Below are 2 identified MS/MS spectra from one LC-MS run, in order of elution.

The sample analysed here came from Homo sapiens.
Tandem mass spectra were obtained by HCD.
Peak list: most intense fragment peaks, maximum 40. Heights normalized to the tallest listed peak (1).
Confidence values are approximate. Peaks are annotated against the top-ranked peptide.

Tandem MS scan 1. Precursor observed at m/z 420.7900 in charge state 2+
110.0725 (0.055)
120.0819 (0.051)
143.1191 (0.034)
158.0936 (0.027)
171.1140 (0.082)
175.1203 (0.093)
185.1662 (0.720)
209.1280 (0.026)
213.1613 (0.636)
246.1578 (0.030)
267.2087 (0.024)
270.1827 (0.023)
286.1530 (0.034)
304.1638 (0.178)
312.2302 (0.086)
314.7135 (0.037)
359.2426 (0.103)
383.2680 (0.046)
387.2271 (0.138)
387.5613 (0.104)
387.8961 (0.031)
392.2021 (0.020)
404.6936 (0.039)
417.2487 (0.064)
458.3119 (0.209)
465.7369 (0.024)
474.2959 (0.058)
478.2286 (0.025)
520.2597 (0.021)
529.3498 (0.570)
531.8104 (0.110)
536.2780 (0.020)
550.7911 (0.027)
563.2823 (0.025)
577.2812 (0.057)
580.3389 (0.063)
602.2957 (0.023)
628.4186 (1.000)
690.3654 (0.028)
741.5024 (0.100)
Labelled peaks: y1 = 175.12, y2 = 246.16, y3 = 359.24, y4 = 458.31, y5 = 529.35, y6 = 628.42, y6^2+ = 314.71, y7 = 741.50, b2 = 213.16, b3 = 312.23, b4 = 383.27, y1-NH3 = 158.09, a2 = 185.17, VA-CO internal = 143.12, VA internal = 171.11, VAV internal = 270.18
Top candidate: VLVAVLAR
Confidence in the match: 0.99
Precursor mass error: +7.3 ppm | Observed mass: 839.565 Da | Stretches of unproven order: none

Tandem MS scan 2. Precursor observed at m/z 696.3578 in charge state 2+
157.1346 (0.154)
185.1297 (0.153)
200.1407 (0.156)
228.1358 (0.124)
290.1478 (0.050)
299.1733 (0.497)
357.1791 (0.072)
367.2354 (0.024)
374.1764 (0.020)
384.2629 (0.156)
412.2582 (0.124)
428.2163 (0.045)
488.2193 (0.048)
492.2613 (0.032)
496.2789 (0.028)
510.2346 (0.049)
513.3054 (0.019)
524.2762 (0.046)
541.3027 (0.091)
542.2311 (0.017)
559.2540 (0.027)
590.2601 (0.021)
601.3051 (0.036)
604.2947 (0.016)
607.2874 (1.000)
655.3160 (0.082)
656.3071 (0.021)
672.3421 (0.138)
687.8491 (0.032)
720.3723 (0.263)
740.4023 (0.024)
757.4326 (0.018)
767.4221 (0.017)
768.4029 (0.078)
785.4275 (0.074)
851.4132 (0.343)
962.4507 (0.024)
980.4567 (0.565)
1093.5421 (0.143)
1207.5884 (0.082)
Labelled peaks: y2 = 290.15, y4 = 510.23, y5 = 607.29, y6 = 720.37, y7 = 851.41, y8 = 980.46, y9 = 1093.54, y10 = 1207.59, y10^2+ = 604.29, b2 = 185.13, b3 = 299.17, b4 = 412.26, b5 = 541.30, b6 = 672.34, b7 = 785.43, y5-NH3 = 590.26, y8-H2O = 962.45, b5-NH3 = 524.28, b6-NH3 = 655.32, b7-H2O = 767.42, b7-NH3 = 768.40, a2 = 157.13, a4 = 384.26, a5 = 513.31, a7 = 757.43, p-NH3^2+ = 687.85, LN-CO internal = 200.14, LN internal = 228.14, NIE internal = 357.18, IEM internal = 374.18, NIEM internal = 488.22
Top candidate: ALNIEMLPGYRD
Confidence in the match: 0.99
Precursor mass error: +6.9 ppm | Observed mass: 1390.701 Da | Stretches of unproven order: A1-L2, G9-Y10, R11-D12